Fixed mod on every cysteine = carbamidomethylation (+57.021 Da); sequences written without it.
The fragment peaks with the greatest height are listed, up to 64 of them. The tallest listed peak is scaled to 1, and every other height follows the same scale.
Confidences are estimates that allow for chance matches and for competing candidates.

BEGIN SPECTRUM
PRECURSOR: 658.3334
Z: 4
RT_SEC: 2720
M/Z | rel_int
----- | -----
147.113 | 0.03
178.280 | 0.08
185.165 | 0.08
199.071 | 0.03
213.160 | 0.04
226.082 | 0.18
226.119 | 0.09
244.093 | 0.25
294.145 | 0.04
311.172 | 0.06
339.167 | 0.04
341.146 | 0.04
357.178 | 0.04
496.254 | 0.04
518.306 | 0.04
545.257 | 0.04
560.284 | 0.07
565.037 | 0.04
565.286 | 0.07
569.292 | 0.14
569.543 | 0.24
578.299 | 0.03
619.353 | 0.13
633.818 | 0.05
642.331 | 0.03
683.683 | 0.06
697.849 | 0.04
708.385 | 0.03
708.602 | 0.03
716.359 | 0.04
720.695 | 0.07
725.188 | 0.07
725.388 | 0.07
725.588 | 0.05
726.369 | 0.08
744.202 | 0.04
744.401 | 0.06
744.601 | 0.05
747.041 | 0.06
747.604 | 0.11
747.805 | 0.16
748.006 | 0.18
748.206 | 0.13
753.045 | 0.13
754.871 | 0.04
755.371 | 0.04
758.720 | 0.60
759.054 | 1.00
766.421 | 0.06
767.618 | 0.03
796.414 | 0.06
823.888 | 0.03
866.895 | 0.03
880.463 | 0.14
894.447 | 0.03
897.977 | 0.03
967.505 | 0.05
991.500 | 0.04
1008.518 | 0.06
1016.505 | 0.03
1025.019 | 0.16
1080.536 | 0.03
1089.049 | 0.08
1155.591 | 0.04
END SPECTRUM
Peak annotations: y18+++ iso1 at 759.054 | y18+++ at 758.720 | b2+ at 244.093 | b2-H2O+ at 226.082 | y16++ at 1025.019 | y9-H2O++ at 569.292 | y7+ at 880.463 | y5+ at 619.353 | internal-PQ at 226.119 | y17++ at 1089.049 | y17+++ at 726.369 | y16+++ at 683.683 | y6+ at 766.421 | y8+ at 1008.518 | y19+++ at 796.414 | y15++ at 967.505 | y10-NH3++ at 633.818 | y4+ at 518.306 | b3-H2O+ at 339.167 | internal-PQD at 341.146 | y9+ at 1155.591 | b3+ at 357.178 | y8-NH3++ at 496.254 | y8-NH3+ at 991.500 | y10++ at 642.331 | y16-NH3++ at 1016.505 | y17-NH3++ at 1080.536 | y9++ at 578.299 | y1+ at 147.113
Top candidate: ENLPQDYARIFQFQNFTNTRK
Certainty: very strong
Mods: none
Precursor error: +0.3 ppm
Share of listed intensity explained: 61%
Protein: Pre-rRNA-processing protein TSR1 homolog (TSR1, Q2NL82)
Protein's organism: Homo sapiens
Order not fixed by the main ion series: E1-N2, Y7-F11, N18-R20

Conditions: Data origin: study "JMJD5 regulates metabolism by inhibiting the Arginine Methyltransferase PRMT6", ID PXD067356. Organisms in this study: Homo sapiens and Mus musculus. The sample: genotype: JMJD5 wild type. For digestion, trypsin was used. The instrument was Orbitrap Fusion Lumos, and the fragmentation method was HCD.